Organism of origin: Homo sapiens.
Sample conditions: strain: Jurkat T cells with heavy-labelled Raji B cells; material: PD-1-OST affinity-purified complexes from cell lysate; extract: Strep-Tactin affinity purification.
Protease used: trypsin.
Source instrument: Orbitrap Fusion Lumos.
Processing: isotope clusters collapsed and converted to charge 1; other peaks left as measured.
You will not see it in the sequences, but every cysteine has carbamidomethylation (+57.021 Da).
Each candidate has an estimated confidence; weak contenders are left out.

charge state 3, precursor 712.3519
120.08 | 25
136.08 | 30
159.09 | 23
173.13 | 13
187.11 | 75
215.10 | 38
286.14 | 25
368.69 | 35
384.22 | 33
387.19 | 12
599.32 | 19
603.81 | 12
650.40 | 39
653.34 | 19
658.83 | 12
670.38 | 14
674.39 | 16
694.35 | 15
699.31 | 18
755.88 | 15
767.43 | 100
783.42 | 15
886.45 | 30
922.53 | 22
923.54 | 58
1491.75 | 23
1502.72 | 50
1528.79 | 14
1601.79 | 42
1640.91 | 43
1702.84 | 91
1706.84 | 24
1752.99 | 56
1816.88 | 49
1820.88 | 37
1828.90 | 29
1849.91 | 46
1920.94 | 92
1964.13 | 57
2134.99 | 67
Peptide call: DVAFTVGEGEDHDIPIGIDK[Label:13C(6)15N(2)]
ID confidence: 90%
PTMs: a heavy SILAC label on K20
Molecular formula: C87[13C]6H143N21[15N]2O34
Intensity explained: 38%
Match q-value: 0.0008
Measured neutral mass: 2134.034 Da
Residues the ladder does not order: D1-V2, G7-E8, G9-I14, P15-K20
Annotated peaks: {"immonium F": 120.08, "a2": 187.11, "b2": 215.10, "b3": 286.14, "internal-TVGE": 387.19, "y6": 650.40, "y12^2": 658.83, "y14": 1502.72, "y15": 1601.79, "y16": 1702.84, "y17": 1849.91, "y18": 1920.94}